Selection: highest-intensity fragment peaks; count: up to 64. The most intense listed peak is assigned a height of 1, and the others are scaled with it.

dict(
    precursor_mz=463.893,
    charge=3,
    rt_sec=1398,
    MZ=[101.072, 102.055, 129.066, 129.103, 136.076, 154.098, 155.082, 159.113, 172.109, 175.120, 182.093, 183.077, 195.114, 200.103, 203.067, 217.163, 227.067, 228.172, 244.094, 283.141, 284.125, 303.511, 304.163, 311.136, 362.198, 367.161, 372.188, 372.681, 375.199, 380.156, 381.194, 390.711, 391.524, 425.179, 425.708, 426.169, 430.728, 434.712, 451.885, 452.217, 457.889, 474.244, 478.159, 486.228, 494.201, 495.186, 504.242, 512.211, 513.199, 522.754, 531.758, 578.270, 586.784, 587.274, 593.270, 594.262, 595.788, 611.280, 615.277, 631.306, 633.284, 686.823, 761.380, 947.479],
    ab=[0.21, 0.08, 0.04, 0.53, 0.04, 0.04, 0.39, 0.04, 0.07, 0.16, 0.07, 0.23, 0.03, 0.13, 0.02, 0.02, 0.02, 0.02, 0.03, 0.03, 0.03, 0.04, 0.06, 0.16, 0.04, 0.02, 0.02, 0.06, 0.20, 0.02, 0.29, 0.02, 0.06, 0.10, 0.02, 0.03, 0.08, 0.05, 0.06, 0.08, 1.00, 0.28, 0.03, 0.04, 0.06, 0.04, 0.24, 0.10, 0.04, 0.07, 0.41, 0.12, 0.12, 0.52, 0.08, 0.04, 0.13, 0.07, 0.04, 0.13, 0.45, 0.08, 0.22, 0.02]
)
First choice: QAQDSVKEEAER
Confidence: 99%
Monoisotopic mass: 1388.6532 Da
Intensity explained: 74%
Bond coverage: 11 of 11
Annotation:
a1: 101.072
E immonium: 102.055
a2: 172.109
y1: 175.120
b2-H2O: 182.093
b2-NH3: 183.077
b2: 200.103
DS internal: 203.067
VK internal: 228.172
QD internal: 244.094
y2: 304.163
b3-NH3: 311.136
y6-H2O++: 372.188
y6-NH3++: 372.681
y3: 375.199
y6++: 381.194
b4-H2O: 425.179
y7++: 430.728
b8-H2O++: 434.712
precursor-H2O+++: 457.889
y8++: 474.244
y4-H2O: 486.228
y4: 504.242
b5-H2O: 512.211
b5-NH3: 513.199
y9-H2O++: 522.754
y9++: 531.758
y10-H2O++: 586.784
y10-NH3++: 587.274
y10++: 595.788
b6-H2O: 611.280
y5-H2O: 615.277
y11++: 631.306
y5: 633.284
y6: 761.380
y8: 947.479

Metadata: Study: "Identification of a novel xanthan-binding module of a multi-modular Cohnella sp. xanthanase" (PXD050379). This one is from Cohnella sp. A xanthan-degrading Cohnella sp. isolate from spoiled food thickener was grown on LB, glucose mineral medium or xanthan mineral medium. Culture supernatant secretomes (three biological replicates per medium) were compared by label-free proteomics to find xanthan-induced enzymes, leading to the xanthanase CspXan9 and its novel CBM66 xanthan-binding module. Experimental condition: strain: 56 VKM B-36720; genome: JAZDQE000000000; material: culture supernatant (secretome); extract: in-gel tryptic digest. Protein digestion was performed with trypsin. Mass spectrometer Q Exactive HF, fragmentation HCD.